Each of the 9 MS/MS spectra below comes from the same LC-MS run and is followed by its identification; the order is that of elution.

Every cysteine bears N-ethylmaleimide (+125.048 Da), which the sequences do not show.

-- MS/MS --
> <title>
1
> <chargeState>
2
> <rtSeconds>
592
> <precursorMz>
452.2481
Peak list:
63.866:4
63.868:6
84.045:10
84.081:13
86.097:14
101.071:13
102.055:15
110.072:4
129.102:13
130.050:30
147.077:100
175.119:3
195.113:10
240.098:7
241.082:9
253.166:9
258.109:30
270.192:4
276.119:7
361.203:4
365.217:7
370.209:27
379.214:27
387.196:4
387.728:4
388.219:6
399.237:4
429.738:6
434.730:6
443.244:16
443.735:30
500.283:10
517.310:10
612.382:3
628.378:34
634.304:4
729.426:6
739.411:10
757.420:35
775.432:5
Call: LRETKEQ
Probability: 99%
Modified residues: none
Peaks accounted for: 147.08 (y1), 757.42 (b6), 628.38 (b5), 130.05 (y1-NH3), 443.74 (p-NH3^2), 258.11 (y2-H2O), 370.21 (b6-H2O^2), 379.21 (b6^2), 443.24 (p-H2O^2), 102.06 (Imm-E), 86.10 (Imm-L/I), 101.07 (Imm-Q), 84.08 (Imm-K-NH3), 739.41 (b6-H2O), 500.28 (b4), 84.05 (Imm-E-H2O), 253.17 (b2-NH3), 276.12 (y2), 729.43 (a6), 270.19 (b2), 634.30 (y5), 399.24 (b3), 387.20 (y6-NH3^2)

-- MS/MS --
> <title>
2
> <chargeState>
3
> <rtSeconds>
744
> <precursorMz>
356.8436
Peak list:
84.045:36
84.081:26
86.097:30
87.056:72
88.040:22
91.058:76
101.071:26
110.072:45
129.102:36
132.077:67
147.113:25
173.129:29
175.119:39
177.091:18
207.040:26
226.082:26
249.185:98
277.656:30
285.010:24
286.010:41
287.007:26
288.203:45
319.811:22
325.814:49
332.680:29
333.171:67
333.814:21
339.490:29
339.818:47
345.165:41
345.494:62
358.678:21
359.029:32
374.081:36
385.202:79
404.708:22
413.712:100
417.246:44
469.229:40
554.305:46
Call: NQGSQHELR
Probability: 99%
Modified residues: none
Peaks accounted for: 413.71 (y7^2), 385.20 (y6^2), 87.06 (a1), 333.17 (y5-NH3^2), 554.31 (y4), 110.07 (Imm-H), 288.20 (y2), 417.25 (y3), 469.23 (y8-NH3^2), 175.12 (y1), 84.05 (Imm-E-H2O), 277.66 (y4^2), 86.10 (Imm-L/I), 332.68 (y5-H2O^2), 226.08 (b2-NH3), 101.07 (Imm-Q), 404.71 (y7-H2O^2)

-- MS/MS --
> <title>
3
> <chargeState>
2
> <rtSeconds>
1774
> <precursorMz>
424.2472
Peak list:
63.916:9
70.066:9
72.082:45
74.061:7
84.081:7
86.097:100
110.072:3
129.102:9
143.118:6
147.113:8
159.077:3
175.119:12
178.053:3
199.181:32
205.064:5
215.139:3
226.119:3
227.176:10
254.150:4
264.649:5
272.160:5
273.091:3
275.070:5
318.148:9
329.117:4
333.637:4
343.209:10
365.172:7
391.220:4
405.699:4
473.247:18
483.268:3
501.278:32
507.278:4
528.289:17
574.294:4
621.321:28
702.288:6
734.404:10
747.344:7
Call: ILNASTTK
Probability: 99%
Modified residues: none
Peaks accounted for: 86.10 (Imm-L/I), 199.18 (a2), 621.32 (y6), 227.18 (b2), 734.40 (y7), 129.10 (y1-H2O), 147.11 (y1), 84.08 (Imm-K-NH3), 74.06 (Imm-T), 507.28 (y5), 159.08 (int AS)

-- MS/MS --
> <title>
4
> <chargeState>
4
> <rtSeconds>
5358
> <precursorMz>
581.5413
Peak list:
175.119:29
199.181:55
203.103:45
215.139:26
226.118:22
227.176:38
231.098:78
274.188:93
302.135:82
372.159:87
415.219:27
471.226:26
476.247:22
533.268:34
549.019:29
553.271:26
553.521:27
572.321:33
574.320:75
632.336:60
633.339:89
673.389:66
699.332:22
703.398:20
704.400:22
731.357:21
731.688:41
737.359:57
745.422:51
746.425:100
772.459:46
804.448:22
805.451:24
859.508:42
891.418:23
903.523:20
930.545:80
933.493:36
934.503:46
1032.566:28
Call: LPQVHTQIQSYHTANSEDVR
Probability: 90%
Modified residues: none
Peaks accounted for: 274.19 (y2), 737.36 (y19^3), 175.12 (y1), 553.52 (y19^4 iso1), 553.27 (y19^4), 891.42 (y8)

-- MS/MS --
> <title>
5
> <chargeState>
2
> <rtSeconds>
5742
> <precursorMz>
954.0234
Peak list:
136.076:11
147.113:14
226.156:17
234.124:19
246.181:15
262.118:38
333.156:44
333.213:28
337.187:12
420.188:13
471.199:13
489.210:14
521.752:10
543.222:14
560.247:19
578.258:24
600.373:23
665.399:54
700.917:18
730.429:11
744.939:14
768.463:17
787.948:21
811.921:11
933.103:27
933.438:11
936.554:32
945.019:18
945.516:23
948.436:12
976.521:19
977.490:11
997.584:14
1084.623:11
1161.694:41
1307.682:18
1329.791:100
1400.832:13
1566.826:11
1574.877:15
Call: NFASSAPAPKPAPAPAVSVK
Probability: 99%
Modified residues: none
Peaks accounted for: 1329.79 (y14), 665.40 (y14^2), 333.16 (b3), 1161.69 (y12), 262.12 (b2), 936.55 (y10), 333.21 (y3), 578.26 (b6), 945.52 (p-NH3^2), 600.37 (y6), 787.95 (y17^2), 560.25 (b6-H2O), 234.12 (a2), 700.92 (y15^2), 1307.68 (b14), 945.02 (p-H2O^2), 768.46 (y8), 226.16 (int PK), 246.18 (y2), 147.11 (y1), 489.21 (b5-H2O), 1400.83 (y15), 420.19 (b4), 337.19 (int APAP)

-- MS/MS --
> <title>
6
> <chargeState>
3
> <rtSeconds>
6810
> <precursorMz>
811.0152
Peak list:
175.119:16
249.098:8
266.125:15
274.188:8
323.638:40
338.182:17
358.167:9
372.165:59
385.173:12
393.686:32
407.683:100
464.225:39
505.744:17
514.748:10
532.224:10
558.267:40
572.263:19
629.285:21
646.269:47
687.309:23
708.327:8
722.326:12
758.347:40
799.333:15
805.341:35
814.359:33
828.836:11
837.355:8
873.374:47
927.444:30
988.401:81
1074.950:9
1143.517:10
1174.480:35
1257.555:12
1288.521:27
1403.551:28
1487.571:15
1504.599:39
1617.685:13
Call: HQHENPALTDNWDDAEGYYR
Probability: 99%
Modified residues: none
Peaks accounted for: 407.68 (b7^2), 988.40 (y8), 372.17 (b6^2), 873.37 (y7), 646.27 (b5), 558.27 (y4), 323.64 (b5^2), 758.35 (y6), 464.23 (b8^2), 1504.60 (y12), 805.34 (p-NH3^3), 1174.48 (y9), 814.36 (b7), 927.44 (b8), 1403.55 (y11), 1288.52 (y10), 687.31 (y5), 629.29 (b11^2), 572.26 (b10^2), 338.18 (y2), 505.74 (b9-H2O^2), 175.12 (y1), 266.13 (b2), 1487.57 (y12-NH3), 1617.69 (y13), 722.33 (b12^2), 1257.56 (b11), 385.17 (b3-H2O), 828.84 (b14-NH3^2), 1143.52 (b10), 514.75 (b9^2), 532.22 (b4), 1074.95 (y18-NH3^2), 837.36 (b14^2), 249.10 (b2-NH3)

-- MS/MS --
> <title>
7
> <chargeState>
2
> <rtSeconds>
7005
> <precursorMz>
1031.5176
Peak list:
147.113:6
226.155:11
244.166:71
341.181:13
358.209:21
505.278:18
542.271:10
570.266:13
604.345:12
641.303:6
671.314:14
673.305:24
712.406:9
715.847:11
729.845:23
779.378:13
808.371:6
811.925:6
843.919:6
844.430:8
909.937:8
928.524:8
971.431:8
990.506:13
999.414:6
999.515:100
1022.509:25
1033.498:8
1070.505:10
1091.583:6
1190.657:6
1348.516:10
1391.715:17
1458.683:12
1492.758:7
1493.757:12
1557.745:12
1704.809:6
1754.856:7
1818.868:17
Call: VFEGHTHYVM[Oxidation]QIVFNPK
Probability: 99%
Modified residues: oxidation on M10
Peaks accounted for: 999.52 (p-CH4SO^2), 244.17 (y2), 1022.51 (p-H2O^2), 673.31 (b11^2), 729.85 (b12^2), 358.21 (y3), 505.28 (y4), 1391.72 (y11), 1818.87 (b15), 671.31 (b6), 341.18 (y3-NH3), 570.27 (b5), 779.38 (b13^2), 1458.68 (b12), 1557.75 (b13), 604.35 (y5), 1493.76 (b13-CH4SO), 226.16 (y2-H2O), 1070.51 (b9), 542.27 (a5), 928.52 (y8-CH4SO), 909.94 (b15^2), 971.43 (b8), 1492.76 (y12), 1754.86 (b15-CH4SO), 1091.58 (y9), 1190.66 (y10-CH4SO), 1704.81 (b14), 811.93 (y14-CH4SO^2), 147.11 (y1), 843.92 (y14^2), 808.37 (b7)

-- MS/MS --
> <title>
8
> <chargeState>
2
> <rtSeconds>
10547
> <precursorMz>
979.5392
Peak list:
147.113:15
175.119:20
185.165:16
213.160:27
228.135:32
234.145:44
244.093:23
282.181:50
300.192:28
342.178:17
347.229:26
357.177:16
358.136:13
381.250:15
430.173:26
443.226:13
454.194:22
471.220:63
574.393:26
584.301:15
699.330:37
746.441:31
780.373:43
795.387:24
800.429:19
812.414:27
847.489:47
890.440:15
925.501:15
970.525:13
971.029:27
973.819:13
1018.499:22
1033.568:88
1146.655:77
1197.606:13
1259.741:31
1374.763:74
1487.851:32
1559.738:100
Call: LNNEIDILWTGDKVISK
Probability: 90%
Modified residues: none
Peaks accounted for: 1033.57 (y9), 1146.66 (y10), 1374.76 (y12), 471.22 (b4), 282.18 (int VIS-H2O), 847.49 (y8), 234.15 (y2), 699.33 (b6), 1487.85 (y13), 228.14 (b2), 1259.74 (y11), 746.44 (y7), 300.19 (int VIS), 213.16 (int VI), 971.03 (p-NH3^2), 812.41 (b7), 347.23 (y3), 574.39 (y5), 795.39 (b7-NH3), 244.09 (int NE), 454.19 (b4-NH3), 800.43 (y14-NH3^2), 342.18 (b3), 185.17 (int VI-CO), 357.18 (int NEI), 584.30 (b5), 147.11 (y1), 925.50 (b8), 443.23 (a4), 970.53 (p-H2O^2), 358.14 (int NNE)

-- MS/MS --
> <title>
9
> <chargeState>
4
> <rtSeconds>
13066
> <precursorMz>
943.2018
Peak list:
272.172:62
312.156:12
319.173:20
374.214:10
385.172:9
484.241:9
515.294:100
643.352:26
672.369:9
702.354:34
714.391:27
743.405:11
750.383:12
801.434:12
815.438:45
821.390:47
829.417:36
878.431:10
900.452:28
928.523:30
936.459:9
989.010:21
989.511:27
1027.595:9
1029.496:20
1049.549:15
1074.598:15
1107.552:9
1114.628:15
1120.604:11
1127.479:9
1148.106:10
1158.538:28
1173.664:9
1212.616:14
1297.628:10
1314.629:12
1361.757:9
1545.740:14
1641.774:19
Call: FTPIYQWLYFDALECLPTEGVEEADAQPVGSR
Probability: 90%
Modified residues: only the fixed ones
Peaks accounted for: 515.29 (y5), 821.39 (y16^2), 829.42 (y8), 900.45 (y9), 1158.54 (y11), 714.39 (y7), 643.35 (y6), 319.17 (y3), 1029.50 (y10), 1641.77 (y16), 1049.55 (b8), 1545.74 (b12), 1212.62 (b9), 1314.63 (y13), 750.38 (b6), 801.43 (int PIYQWL), 484.24 (int PTEGV), 385.17 (int PTEG), 936.46 (b7)

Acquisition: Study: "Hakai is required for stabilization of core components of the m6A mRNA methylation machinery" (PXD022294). The sample derives from Drosophila melanogaster. Experimental condition: strain: S2R+; material: cells; genotype: control knockdown (lacZ dsRNA). Enzyme used for proteolysis: trypsin. Acquisition details: instrument Q Exactive Plus, fragmentation HCD.